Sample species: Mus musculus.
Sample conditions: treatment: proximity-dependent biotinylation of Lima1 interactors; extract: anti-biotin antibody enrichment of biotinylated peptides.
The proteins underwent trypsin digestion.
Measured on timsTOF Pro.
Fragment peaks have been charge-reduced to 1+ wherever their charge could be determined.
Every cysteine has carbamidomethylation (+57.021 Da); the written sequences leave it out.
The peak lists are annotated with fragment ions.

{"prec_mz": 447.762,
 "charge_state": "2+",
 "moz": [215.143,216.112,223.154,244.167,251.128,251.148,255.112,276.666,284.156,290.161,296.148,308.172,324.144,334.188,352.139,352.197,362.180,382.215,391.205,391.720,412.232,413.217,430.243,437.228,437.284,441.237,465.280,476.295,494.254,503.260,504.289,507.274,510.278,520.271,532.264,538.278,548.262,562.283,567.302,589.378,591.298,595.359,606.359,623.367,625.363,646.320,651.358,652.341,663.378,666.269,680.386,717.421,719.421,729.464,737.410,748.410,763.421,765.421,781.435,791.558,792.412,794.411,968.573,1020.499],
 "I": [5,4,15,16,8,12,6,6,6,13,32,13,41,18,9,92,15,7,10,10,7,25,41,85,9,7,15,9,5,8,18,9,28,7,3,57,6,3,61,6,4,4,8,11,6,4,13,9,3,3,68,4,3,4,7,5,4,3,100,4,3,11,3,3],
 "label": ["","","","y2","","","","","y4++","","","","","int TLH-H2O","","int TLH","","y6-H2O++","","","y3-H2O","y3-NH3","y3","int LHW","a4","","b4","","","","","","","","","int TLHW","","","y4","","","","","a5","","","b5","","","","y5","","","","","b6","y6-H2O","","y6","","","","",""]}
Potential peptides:
  LTLHWPK - 0.99
Explained intensity: 62% | Cleavages seen: 6 of 6 | Source protein: Gem-associated protein 5 (Gemin5, Q8BX17) | Measured neutral mass: 893.509 Da